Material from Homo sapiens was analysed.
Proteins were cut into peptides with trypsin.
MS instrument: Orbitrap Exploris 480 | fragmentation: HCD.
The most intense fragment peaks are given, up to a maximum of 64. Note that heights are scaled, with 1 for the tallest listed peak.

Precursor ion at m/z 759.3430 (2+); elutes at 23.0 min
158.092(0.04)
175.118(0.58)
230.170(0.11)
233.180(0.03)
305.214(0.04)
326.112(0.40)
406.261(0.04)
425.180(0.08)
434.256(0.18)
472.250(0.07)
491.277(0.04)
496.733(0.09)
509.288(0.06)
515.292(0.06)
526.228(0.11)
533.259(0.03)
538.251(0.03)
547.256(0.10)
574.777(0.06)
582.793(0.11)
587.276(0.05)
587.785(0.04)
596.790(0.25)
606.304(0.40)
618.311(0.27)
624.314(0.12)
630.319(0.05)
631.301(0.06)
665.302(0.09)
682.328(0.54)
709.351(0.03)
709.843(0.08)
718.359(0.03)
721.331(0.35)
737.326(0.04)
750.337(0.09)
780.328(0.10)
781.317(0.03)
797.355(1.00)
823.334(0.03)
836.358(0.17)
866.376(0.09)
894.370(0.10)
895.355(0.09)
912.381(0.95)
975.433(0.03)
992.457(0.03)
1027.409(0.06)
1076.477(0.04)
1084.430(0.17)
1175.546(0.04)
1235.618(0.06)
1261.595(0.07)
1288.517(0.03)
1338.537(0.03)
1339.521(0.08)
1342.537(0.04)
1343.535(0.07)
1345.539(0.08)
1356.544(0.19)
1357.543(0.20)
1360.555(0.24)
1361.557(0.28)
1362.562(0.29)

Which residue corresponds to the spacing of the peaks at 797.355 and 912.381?
The interval measures 115.026 and matches aspartate (D), residue mass 115.027.

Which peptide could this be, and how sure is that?
[TMTpro]-EGDDDRTVC[Trioxidation]R, 90%

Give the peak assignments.
158.092  y(1)-NH3
175.118  y(1)
305.214  intact tag
326.112  y(2)
406.261  a(1)
425.180  y(3)
434.256  b(1)
472.250  DRTV internal
491.277  b(2)
496.733  b(6) 2+
526.228  y(4)
538.251  b(7)-H2O 2+
547.256  b(7) 2+
587.785  b(8)-H2O 2+
596.790  b(8) 2+
606.304  b(3)
665.302  y(5)-NH3
682.328  y(5)
721.331  b(4)
750.337  precursor-H2O 2+
780.328  y(6)-NH3
797.355  y(6)
836.358  b(5)
894.370  y(7)-H2O
895.355  y(7)-NH3
912.381  y(7)
975.433  b(6)-NH3
992.457  b(6)
1027.409  y(8)
1076.477  b(7)-NH3
1084.430  y(9)
1175.546  b(8)-NH3

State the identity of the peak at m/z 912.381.
Identity of m/z 912.381: y(7) - the last 7 residues (DDRTVCR), charge 1+.

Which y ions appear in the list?
y1, y2, y3, y4, y5, y6, y7, y8 and y9.

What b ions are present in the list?
b1, b2, b3, b4, b5, b6, b7 and b8.

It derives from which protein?
Clusterin (CLU, P10909), residues 277 to 286.